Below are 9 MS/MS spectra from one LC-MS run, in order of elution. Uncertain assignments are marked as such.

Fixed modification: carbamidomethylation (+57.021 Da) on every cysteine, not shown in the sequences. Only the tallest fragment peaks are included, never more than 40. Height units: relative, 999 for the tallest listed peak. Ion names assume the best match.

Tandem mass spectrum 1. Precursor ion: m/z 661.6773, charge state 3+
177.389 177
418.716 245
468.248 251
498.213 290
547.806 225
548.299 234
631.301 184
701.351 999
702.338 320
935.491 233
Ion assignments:
701.351  y6
418.716  b8^2
935.491  b9
468.248  b9^2
Candidates, best first: {"KEGHEVVGVFTVPDK[+42.0106]DGK": 0.45, "KEGHEVVGVFTVPDKDGK[+42.0106]": 0.15, "none of these": 0.40}
The peaks do not settle the modification site.

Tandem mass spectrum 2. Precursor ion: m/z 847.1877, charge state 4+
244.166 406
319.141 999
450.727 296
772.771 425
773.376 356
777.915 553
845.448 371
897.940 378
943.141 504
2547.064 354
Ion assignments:
244.166  y2
773.376  y7
777.915  y14^2
319.141  b3
Candidates, best first: {"NGFIQSLKDDPSQSTNVLGEAKK[+42.0106]LNESQAPK": 0.35, "NGFIQSLKDDPSQSTNVLGEAK[+42.0106]KLNESQAPK": 0.20, "none of these": 0.45}
The peaks do not settle the modification site.

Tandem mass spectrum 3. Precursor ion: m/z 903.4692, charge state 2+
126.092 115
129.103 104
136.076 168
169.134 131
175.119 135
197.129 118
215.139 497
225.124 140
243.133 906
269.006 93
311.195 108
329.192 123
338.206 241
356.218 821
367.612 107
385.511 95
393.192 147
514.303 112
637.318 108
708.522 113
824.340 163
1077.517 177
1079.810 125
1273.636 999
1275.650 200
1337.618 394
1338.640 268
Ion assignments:
175.119  y1
393.192  y3
824.340  y7
243.133  b2
356.218  b3
329.192  y3-CH4SO
1077.517  y9-CH4SO
1273.636  y11-CH4SO
225.124  b2-H2O
338.206  b3-H2O
215.139  a2
169.134  internal PV-CO
197.129  internal PV
514.303  internal PVFK[+42.0106]
126.092  K(ac)-NH3 immonium
Candidates, best first: {"EILIPVFK[+42.0106]NMADAM[+15.9949]R": 0.85, "EILIPVFK[+42.0106]NM[+15.9949]ADAMR": 0.05}
The peaks do not settle the modification site.
Elemental formula: C80H132N20O23S2; Precursor error: +1.3 ppm; From protein: ATP-citrate synthase (ACLY, P53396); Residues the ladder does not order: E1-I2, I4-K8, N9-D12, A13-M14

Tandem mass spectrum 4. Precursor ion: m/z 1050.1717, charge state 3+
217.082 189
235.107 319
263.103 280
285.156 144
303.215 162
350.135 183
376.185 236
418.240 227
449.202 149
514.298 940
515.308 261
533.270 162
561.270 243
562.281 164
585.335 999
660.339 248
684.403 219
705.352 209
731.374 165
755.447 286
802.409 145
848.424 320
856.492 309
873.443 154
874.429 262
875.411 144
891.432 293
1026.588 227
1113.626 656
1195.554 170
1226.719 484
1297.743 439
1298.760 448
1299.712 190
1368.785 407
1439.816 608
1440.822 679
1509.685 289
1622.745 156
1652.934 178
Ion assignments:
303.215  y2
418.240  y3
533.270  y4
705.352  y6
1195.554  y10
1509.685  y13
1622.745  y14
217.082  b2
Candidates, best first: {"SESTFK[+42.0106]NTEISFILGQEFDEVTADDRK": 0.90}
Elemental formula: C137H210N34O51; Precursor error: +1.5 ppm; From protein: Fatty acid-binding protein, adipocyte (FABP4, P15090); Residues the ladder does not order: S1-E2, S3-I13, G15-E17, F18-V21, T22-A23, R26-K27

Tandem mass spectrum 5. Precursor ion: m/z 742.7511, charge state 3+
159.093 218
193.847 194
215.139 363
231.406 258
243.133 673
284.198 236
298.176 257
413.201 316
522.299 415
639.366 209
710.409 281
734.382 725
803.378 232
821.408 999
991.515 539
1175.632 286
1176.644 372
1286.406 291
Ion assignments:
522.299  y4
734.382  y6
821.408  y7
991.515  y8
1175.632  y10
243.133  b2
710.409  b7
215.139  a2
284.198  internal IK[+42.0106]
298.176  internal PIS
413.201  internal PISD
639.366  internal PISDII
1176.644  y10 iso1
Candidates, best first: {"LEVAPISDIIAIK[+42.0106]SPDTFVR": 0.90}
Elemental formula: C102H168N24O31; Precursor error: +0.3 ppm; From protein: Electron transfer flavoprotein subunit alpha, mitochondrial (ETFA, P13804); Residues the ladder does not order: L1-E2, V3-S7, D8-I10, A11-I12, P15-D16, T17-R20

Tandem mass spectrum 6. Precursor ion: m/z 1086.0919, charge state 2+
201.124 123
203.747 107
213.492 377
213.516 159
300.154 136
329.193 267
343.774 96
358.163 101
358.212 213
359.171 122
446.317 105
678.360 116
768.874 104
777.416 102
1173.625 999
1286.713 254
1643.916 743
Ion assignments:
329.193  y3
678.360  y6
777.416  y7
1173.625  y11
1286.713  y12
1643.916  y15
358.163  b3
201.124  a2
300.154  internal EK[+42.0106]
358.212  internal PFL
Candidates, best first: {"DLEK[+42.0106]PFLLPVEAVYSVPGR": 0.90}
Elemental formula: C102H159N23O29; Precursor error: +0.8 ppm; From protein: Elongation factor Tu, mitochondrial (TUFM, P49411); Residues the ladder does not order: D1-E3, P5-L7, P9-A12, Y14-V16, P17-R19

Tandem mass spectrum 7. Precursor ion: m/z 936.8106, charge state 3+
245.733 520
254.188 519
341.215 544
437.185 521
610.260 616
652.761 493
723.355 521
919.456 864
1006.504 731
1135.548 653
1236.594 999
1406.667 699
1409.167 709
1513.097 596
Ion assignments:
610.260  y5
723.355  y6
919.456  y8
1006.504  y9
1135.548  y10
1236.594  y11
1406.667  y12
Candidates, best first: {"LLAAGVVSAMVCMVK[+42.0106]TESPVLTSSCR": 0.90}
Elemental formula: C118H206N32O38S4; Precursor error: +1.6 ppm; From protein: Protein unc-45 homolog A (UNC45A, Q9H3U1); Residues the ladder does not order: L1-V14, P19-V20, T22-R26

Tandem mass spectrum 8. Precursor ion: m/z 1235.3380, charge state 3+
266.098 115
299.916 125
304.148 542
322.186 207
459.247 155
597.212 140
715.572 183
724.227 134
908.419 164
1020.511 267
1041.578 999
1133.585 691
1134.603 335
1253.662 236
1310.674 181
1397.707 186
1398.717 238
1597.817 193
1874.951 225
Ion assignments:
459.247  y3
1041.578  y9
1253.662  y11
1310.674  y12
1397.707  y13
1597.817  y15
322.186  b3
1020.511  b9
1133.585  b10
1398.717  y13 iso1
Candidates, best first: {"AHLNDLENIIPFLGIGLLYSLSGPDPSTAILHFR": 0.90}
Elemental formula: C172H267N43O48; Precursor error: +4.0 ppm; From protein: Microsomal glutathione S-transferase 1 (MGST1, P10620); Residues the ladder does not order: A1-L3, N4-I9, P11-Y19, S20-L21, P24-D25, P26-L31, H32-R34

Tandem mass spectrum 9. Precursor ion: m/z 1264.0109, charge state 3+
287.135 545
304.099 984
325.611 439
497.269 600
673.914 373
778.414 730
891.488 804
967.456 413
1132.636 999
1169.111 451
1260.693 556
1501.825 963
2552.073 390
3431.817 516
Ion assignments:
778.414  y7
891.488  y8
1132.636  y11
1260.693  y12
1501.825  y15
287.135  b3
497.269  b5
Candidates, best first: {"AQSPIPNLYLTGQDIFTCGLVGALQGALLCSSAILK": 0.60, "none of these": 0.40}

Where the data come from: Sampled organism(s): Homo sapiens. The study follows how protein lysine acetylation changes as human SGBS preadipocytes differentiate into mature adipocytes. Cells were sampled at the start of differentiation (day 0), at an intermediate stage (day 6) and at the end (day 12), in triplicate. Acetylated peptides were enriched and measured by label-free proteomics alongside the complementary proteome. The sample: strain: SGBS; material: differentiating adipocytes (cells); treatment: adipogenic differentiation; extract: acetyl-lysine immunoaffinity enriched peptides. Protease for the digest: trypsin. The data come from Q Exactive HF.